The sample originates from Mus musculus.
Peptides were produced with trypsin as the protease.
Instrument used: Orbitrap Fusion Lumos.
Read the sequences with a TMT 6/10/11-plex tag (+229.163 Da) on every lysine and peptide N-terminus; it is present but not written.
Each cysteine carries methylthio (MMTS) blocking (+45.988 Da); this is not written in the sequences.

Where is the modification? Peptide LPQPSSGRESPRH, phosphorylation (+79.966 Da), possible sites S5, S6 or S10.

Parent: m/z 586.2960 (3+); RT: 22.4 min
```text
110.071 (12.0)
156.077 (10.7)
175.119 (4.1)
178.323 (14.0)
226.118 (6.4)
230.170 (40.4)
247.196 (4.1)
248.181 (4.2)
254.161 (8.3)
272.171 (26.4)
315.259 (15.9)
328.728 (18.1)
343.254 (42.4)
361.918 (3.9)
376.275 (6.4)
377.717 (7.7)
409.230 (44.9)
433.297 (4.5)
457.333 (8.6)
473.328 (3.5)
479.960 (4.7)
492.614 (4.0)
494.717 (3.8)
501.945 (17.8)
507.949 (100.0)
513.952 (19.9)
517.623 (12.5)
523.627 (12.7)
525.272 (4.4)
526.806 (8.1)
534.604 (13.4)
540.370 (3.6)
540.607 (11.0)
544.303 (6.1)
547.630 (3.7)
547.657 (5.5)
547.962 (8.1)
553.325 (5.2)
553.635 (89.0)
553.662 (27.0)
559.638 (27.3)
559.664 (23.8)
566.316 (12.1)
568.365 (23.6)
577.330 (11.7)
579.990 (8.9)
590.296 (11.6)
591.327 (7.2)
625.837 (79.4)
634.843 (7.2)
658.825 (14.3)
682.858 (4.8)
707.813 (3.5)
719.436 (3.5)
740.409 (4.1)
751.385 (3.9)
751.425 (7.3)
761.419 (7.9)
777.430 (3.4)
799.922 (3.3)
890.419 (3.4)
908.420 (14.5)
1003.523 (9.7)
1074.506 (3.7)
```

S10 carries the modification: LPQPSSGRES(+79.97)PRH. Ion(s) b8(2+) at 526.806 and b9(2+) at 591.327: match for S10, no match for S6. The modification must be on S10, not on S5, to fit b8(2+) at 526.806 and b9(2+) at 591.327.

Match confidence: very high, 99%
Peak labels: 110.071 = Imm-H | 156.077 = y1 | 230.170 = whole tag | 315.259 = a1 | 343.254 = b1 | 409.230 = y3 | 526.806 = b8(2+) | 540.370 = a3 | 553.635 = prec-H3PO4(3+) | 568.365 = b3 | 591.327 = b9(2+) | 625.837 = b10-H3PO4(2+) | 658.825 = y12-H3PO4(2+) | 707.813 = y12(2+)